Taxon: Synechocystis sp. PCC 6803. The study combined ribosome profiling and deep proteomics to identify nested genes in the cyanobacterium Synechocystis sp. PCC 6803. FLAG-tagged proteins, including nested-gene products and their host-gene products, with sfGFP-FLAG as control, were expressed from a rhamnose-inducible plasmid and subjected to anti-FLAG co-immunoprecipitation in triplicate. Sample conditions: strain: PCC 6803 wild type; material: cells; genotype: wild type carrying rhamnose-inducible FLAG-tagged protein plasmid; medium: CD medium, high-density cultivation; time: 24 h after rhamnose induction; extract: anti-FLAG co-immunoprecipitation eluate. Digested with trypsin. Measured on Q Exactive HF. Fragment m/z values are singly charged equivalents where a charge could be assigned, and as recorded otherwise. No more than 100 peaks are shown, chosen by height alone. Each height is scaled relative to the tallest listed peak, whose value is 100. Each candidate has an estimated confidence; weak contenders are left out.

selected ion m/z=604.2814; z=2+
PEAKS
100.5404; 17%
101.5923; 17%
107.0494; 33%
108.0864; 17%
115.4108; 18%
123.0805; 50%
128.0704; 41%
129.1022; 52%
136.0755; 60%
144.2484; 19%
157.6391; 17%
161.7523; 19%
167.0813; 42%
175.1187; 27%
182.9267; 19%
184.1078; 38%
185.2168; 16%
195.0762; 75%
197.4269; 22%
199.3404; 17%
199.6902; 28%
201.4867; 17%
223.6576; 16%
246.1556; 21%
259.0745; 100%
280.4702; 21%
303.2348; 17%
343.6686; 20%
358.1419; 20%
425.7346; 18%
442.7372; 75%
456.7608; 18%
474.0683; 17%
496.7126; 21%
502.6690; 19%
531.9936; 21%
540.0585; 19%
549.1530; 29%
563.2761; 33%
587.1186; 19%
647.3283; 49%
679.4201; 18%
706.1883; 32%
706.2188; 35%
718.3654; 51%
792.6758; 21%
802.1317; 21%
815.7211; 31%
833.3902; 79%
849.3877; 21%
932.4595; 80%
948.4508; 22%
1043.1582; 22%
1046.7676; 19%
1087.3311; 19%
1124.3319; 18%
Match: QM(ox)VDAGMNVAR
Confidence in the match: 99%
Mods: oxidation on M2
Molecular formula: C47H82N16O17S2
Mass error: -0.2 ppm
Matched intensity: 25%
Bond coverage: 6 of 10
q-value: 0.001
Source protein: Pyruvate kinase 1 (pyk1, Q55863)
Precursor neutral mass: 1206.548 Da
Order taken from the database: Q1-M2, G6-V9
Fragment annotation:
- y1, 175.1187
- y2, 246.1556
- y6, 647.3283
- y7, 718.3654
- y8, 833.3902
- y9, 932.4595
- b2-NH3, 259.0745
- b3-NH3, 358.1419